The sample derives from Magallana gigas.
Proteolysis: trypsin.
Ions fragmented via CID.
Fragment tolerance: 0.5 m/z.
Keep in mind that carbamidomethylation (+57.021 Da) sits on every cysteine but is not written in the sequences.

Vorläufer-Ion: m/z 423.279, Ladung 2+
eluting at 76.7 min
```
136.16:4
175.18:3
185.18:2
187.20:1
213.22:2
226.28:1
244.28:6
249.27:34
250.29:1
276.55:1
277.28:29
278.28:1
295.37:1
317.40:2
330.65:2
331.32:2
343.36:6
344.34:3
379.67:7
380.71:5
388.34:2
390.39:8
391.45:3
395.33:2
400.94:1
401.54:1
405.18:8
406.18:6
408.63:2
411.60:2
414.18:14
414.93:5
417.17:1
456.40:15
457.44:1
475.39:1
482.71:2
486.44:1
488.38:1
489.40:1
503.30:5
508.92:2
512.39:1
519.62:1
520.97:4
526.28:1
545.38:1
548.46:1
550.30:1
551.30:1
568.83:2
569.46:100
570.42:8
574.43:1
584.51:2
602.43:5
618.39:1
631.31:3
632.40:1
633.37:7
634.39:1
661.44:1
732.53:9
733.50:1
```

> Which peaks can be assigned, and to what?
244.28: y2
343.36: y3
456.40: y4
569.46: y5
732.53: y6
277.28: b2
390.39: b3
503.30: b4
602.43: b5
584.51: b5-H2O
249.27: a2
414.18: p-H2O^2+
136.16: Imm-Y
457.44: y4 13C
570.42: y5 13C
733.50: y6 13C

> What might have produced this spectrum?
LYLIVPK, very strong

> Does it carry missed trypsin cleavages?
No.

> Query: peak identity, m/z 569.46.
The peak at m/z 569.46 is assigned to y5, which represents the last 5 residues (LIVPK), charge 1+.

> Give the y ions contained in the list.
y2, y3, y4, y5 and y6.

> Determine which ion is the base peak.
The peak at m/z 569.46 is y5: the last 5 residues (LIVPK), charge 1+.